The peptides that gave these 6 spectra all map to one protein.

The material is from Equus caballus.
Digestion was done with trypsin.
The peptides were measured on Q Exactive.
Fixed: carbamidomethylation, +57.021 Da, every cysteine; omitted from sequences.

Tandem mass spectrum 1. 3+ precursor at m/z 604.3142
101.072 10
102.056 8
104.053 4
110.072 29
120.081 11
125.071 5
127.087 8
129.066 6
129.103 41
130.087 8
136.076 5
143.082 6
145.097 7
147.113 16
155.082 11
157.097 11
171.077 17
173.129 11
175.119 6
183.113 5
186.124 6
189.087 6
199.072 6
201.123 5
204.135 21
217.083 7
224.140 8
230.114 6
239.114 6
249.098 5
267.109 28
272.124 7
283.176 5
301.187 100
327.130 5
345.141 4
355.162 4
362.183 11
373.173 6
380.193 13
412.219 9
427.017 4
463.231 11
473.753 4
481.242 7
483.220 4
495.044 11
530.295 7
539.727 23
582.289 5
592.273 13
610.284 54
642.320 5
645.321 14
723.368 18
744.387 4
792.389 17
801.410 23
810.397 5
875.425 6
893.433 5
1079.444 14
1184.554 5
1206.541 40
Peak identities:
101.072,immonium Q
102.056,immonium E
110.072,immonium H
127.087,PG-CO internal
129.103,y1-H2O+
130.087,y1-NH3+
147.113,y1+
155.082,PG internal
157.097,VG internal
171.077,ST-H2O internal
173.129,IS-CO internal
183.113,IS-H2O internal
186.124,y2-H2O+
189.087,ST internal
199.072,DT-H2O internal
201.123,IS internal
204.135,y2+
217.083,DT internal
230.114,TQ internal
239.114,a2+
249.098,b2-H2O+
267.109,b2+
272.124,GVD internal
283.176,y3-H2O+
301.187,y3+
327.130,DTQ-H2O internal
345.141,DTQ internal
373.173,GVDT internal
380.193,b3+
412.219,y4-NH3+
463.231,b4-H2O+
481.242,b4+
530.295,y5+
582.289,a5+
592.273,b5-H2O+
610.284,b5+
645.321,y6+
723.368,b6+
744.387,y7+
792.389,b7-H2O+
801.410,y8+
810.397,b7+
893.433,b8-H2O+
Possible peptides:
- HELTEISTVGVDTQPGK	secure

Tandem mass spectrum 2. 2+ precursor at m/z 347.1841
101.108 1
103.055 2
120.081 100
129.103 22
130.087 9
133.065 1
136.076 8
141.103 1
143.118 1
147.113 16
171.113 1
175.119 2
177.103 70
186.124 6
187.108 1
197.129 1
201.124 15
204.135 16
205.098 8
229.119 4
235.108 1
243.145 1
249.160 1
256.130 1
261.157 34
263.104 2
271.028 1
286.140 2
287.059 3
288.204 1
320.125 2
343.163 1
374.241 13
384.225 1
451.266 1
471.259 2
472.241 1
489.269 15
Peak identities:
101.108,immonium K
120.081,immonium F
129.103,y1-H2O+
130.087,y1-NH3+
143.118,LG-CO internal
147.113,y1+
171.113,LG internal
177.103,a2+
186.124,y2-H2O+
187.108,y2-NH3+
201.124,DL-CO internal
204.135,y2+
205.098,b2+
229.119,DL internal
235.108,FD-CO internal
243.145,y3-H2O+
261.157,y3+
263.104,FD internal
286.140,DLG internal
320.125,b3+
343.163,DLGG internal
374.241,y4+
471.259,y5-H2O+
472.241,y5-NH3+
489.269,y5+
Possible peptides:
- GFDLGGK	secure

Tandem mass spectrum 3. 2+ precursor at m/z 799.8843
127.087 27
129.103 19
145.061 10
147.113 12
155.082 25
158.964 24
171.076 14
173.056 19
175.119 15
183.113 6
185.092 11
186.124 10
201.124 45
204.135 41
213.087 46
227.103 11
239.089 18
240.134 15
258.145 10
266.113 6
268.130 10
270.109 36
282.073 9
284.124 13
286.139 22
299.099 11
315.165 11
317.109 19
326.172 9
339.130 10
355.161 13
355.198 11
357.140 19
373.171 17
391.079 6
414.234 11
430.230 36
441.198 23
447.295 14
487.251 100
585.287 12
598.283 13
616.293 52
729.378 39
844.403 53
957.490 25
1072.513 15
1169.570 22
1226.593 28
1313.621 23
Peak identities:
127.087,GP-CO internal
129.103,y1-H2O+
145.061,a2+
147.113,y1+
155.082,GP internal
173.056,b2+
183.113,IS-H2O internal
185.092,PD-CO internal
186.124,y2-H2O+
201.124,IS internal
204.135,y2+
213.087,PD internal
227.103,PE internal
258.145,a3+
266.113,EGP-H2O internal
268.130,b3-H2O+
270.109,GPD internal
284.124,EGP internal
286.139,b3+
315.165,y3-H2O+
326.172,PDI internal
355.161,b4-H2O+
355.198,ISGP internal
357.140,SGPD internal
373.171,b4+
430.230,y4+
441.198,PDID internal
487.251,y5+
585.287,y11++
598.283,y6-H2O+
616.293,y6+
729.378,y7+
844.403,y8+
957.490,y9+
1072.513,y10+
1169.570,y11+
1226.593,y12+
1313.621,y13+
Possible peptides:
- GDISGPDIDIEGPEGK	secure

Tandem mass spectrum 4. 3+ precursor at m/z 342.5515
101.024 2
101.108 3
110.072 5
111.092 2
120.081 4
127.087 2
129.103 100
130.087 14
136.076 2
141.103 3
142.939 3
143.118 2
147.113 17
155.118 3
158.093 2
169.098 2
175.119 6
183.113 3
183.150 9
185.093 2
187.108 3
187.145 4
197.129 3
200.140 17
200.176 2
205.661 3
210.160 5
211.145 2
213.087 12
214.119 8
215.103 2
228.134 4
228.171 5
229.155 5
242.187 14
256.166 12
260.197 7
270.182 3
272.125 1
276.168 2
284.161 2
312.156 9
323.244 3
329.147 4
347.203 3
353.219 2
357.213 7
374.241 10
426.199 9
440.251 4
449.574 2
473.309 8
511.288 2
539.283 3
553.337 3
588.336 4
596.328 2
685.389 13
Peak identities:
101.108,immonium K
129.103,y1-H2O+
130.087,y1-NH3+
147.113,y1+
211.145,b4-NH3++
242.187,b2+
260.197,y2+
312.156,VPD internal
323.244,b3-H2O+
329.147,DVN internal
357.213,y3-NH3+
374.241,y3+
426.199,PDVN internal
440.251,KVPD internal
473.309,y4+
539.283,PDVNI internal
553.337,b5+
588.336,y5+
685.389,y6+
Possible peptides:
- IKVPDVNIK	secure

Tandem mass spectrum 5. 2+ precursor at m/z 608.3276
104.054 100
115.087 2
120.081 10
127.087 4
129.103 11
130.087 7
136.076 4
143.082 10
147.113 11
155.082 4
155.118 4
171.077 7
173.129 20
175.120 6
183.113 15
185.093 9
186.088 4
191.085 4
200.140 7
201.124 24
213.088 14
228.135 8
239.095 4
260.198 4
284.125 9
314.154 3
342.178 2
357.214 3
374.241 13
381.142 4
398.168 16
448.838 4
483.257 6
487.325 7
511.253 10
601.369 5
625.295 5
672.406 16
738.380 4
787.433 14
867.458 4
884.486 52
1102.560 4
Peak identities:
104.054,immonium M
129.103,y1-H2O+
130.087,y1-NH3+
147.113,y1+
173.129,a2+
183.113,b2-H2O+
185.093,PD-CO internal
186.088,AN internal
200.140,NL-CO internal
201.124,b2+
213.088,PD internal
228.135,NL internal
260.198,y2+
284.125,PDA internal
314.154,b3-H2O+
342.178,NLN internal
357.214,y3-NH3+
374.241,y3+
398.168,PDAN internal
487.325,y4+
511.253,PDANL internal
601.369,y5+
625.295,PDANLN internal
672.406,y6+
787.433,y7+
867.458,y8-NH3+
884.486,y8+
1102.560,y10+
Possible peptides:
- ISMPDANLNLK	secure

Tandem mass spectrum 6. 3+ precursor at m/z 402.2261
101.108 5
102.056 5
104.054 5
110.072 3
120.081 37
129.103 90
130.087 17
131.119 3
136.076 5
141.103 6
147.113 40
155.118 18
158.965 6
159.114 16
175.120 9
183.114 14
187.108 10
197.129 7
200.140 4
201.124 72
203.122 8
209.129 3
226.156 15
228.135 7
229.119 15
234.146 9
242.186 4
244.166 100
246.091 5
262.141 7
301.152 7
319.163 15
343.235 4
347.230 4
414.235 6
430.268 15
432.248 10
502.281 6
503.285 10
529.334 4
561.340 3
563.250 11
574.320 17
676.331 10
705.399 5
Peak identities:
101.108,immonium K
120.081,immonium F
129.103,y1-H2O+
130.087,y1-NH3+
141.103,b3-H2O++
147.113,y1+
226.156,y2-H2O+
242.186,b2+
244.166,y2+
301.152,KGD internal
343.235,y3+
414.235,b4+
430.268,y4+
529.334,y5+
676.331,b6+
Possible peptides:
- IKGDFDVSVPK	secure

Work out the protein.
AHNAK nucleoprotein (AHNAK, A0A3Q2HJF2).